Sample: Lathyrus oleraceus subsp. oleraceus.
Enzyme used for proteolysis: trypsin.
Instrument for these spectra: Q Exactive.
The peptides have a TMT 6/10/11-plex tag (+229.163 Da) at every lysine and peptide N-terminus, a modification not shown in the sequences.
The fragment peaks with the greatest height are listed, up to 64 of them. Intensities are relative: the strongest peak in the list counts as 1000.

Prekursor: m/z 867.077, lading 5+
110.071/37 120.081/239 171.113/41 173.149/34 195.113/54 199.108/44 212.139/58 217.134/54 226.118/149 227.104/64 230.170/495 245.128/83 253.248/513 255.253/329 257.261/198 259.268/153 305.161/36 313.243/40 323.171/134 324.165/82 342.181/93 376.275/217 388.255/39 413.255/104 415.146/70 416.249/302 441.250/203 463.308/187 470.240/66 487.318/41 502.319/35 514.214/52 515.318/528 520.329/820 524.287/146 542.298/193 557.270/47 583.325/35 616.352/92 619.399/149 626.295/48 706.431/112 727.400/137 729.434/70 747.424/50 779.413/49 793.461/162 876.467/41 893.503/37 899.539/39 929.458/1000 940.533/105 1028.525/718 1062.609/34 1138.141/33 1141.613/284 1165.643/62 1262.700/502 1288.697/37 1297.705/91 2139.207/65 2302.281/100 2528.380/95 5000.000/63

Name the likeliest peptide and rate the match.
WVPDSDVIVGLLEEKYPEPPFVTPPQFSSVGSK (99%)

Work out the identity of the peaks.
120.081 → imm(F)
171.113 → int GL
195.113 → int PP
199.108 → int TP
217.134 → int PF-CO
226.118 → int PQ
227.104 → int PE
230.170 → tag ion
245.128 → int PF
323.171 → int PPQ
342.181 → int PPF
376.275 → y1+
388.255 → a1+
415.146 → int PDSD
416.249 → b1+
441.250 → int PPFV
463.308 → y2+
470.240 → int PPQF
487.318 → a2+
502.319 → y3-H2O+
514.214 → int PDSDV
515.318 → b2+
520.329 → y3+
542.298 → int PPFVT
557.270 → int PPQFS
583.325 → y9++
616.352 → int EEK
619.399 → y4+
706.431 → y5+
727.400 → b4+
729.434 → int LEEK
747.424 → int EKYP
779.413 → int EEKY
793.461 → y6+
929.458 → b6+
940.533 → y7+
1028.525 → b7+
1141.613 → b8+
1165.643 → y9+
1262.700 → y10+
1297.705 → b10+
2139.207 → b15+
2302.281 → b16+
2528.380 → b18+

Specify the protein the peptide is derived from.
Glutathione S-transferase dhar2 (KIW84_066386, A0A9D5ADR7, Pisum sativum), residues 91 to 123.

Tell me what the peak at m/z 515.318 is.
At m/z 515.318: b2+, corresponding to the first 2 residues (WV), charge 1+.

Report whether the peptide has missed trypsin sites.
The number of missed sites is 1: after K15.

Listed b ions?
b1, b2, b4, b6, b7, b8, b10, b15, b16 and b18.